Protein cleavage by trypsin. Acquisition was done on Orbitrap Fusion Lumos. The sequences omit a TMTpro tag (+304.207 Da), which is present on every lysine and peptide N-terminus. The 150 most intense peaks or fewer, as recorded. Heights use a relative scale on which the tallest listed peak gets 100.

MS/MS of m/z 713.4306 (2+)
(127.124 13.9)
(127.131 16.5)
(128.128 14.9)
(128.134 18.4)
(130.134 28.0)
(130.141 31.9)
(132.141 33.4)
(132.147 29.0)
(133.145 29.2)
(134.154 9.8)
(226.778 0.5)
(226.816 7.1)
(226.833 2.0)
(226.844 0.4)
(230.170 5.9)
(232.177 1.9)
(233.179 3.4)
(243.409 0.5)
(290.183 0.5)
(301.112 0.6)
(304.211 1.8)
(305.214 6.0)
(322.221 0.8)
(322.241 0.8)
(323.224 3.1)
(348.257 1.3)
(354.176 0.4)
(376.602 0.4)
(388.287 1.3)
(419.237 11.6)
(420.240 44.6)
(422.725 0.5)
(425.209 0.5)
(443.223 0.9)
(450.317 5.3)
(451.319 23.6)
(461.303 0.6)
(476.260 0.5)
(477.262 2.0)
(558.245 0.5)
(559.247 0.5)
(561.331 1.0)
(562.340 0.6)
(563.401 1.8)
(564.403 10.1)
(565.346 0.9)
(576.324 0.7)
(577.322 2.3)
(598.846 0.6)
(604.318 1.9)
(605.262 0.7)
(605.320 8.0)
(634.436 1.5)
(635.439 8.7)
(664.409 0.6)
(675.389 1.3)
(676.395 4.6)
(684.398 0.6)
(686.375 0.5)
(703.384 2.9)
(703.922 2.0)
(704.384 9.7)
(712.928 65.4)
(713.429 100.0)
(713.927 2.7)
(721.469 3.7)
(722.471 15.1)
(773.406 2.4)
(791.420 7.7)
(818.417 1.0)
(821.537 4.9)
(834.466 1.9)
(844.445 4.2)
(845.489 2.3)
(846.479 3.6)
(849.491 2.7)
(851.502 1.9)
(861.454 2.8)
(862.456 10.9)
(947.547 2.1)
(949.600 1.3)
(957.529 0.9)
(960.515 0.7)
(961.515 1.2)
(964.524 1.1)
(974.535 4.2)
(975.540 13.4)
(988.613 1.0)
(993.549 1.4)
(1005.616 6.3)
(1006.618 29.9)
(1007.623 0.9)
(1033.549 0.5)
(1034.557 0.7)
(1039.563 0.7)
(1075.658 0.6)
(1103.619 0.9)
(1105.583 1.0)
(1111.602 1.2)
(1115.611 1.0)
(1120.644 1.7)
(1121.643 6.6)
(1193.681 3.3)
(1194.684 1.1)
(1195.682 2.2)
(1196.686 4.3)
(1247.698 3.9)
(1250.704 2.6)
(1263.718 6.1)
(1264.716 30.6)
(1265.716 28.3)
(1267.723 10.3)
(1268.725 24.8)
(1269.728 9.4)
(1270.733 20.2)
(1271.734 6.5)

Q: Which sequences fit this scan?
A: N[+0.9840]GQVSAIK
Posterior probability: 0.99

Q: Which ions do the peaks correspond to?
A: 127.124 reporter; 127.131 reporter; 128.128 reporter; 128.134 reporter; 130.134 reporter; 130.141 reporter; 132.141 reporter; 132.147 reporter; 133.145 reporter; 134.154 reporter; 305.214 tag ion; 420.240 b1; 451.319 y1; 477.262 b2; 564.403 y2; 577.322 a3; 605.320 b3; 635.439 y3; 676.395 a4; 686.375 b4-H2O; 704.384 b4; 713.429 prec(2+); 713.927 prec(2+) M+1; 722.471 y4; 773.406 b5-H2O; 791.420 b5; 821.537 y5; 834.466 a6; 844.445 b6-H2O; 862.456 b6; 947.547 a7; 949.600 y6; 957.529 b7-H2O; 975.540 b7; 988.613 y7-H2O; 1006.618 y7; 1007.623 y7 M+1

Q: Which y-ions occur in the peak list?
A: y1, y2, y3, y4, y5, y6 and y7.